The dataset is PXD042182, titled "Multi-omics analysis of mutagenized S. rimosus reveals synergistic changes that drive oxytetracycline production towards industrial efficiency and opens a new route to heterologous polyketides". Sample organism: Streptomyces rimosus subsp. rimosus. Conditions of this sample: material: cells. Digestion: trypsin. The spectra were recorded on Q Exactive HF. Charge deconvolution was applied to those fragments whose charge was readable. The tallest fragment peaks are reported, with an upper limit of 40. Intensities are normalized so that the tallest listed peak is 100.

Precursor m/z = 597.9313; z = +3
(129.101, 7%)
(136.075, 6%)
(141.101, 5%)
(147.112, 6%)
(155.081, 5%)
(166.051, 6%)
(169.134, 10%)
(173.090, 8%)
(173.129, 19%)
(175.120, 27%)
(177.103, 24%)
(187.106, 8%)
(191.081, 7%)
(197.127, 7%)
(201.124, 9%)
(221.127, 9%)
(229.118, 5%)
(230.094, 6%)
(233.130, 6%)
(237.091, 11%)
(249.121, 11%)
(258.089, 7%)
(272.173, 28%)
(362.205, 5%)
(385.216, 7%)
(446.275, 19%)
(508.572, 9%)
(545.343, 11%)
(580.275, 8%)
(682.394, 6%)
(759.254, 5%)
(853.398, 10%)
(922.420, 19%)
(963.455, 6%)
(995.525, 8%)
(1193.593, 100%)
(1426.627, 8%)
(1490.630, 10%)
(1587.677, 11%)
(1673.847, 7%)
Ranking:
1) GFPC(+57.02)GDDVDM(+15.99)HVSALR [probable]
Modified residues: carbamidomethylation on C4 and oxidation on M10 | Formula: C74H114N22O26S2 | Monoisotopic mass: 1790.7716 Da | Precursor mass error: +0.3 ppm | Intensity explained: 22% | Neutral mass: 1790.772 Da | Order taken from the database: G1-F2, C4-M10, S13-L15
Assignments: 175.120 = y1 | 177.103 = a2 | 446.275 = y4 | 545.343 = y5 | 682.394 = y6 | 1490.630 = y13 | 1587.677 = y14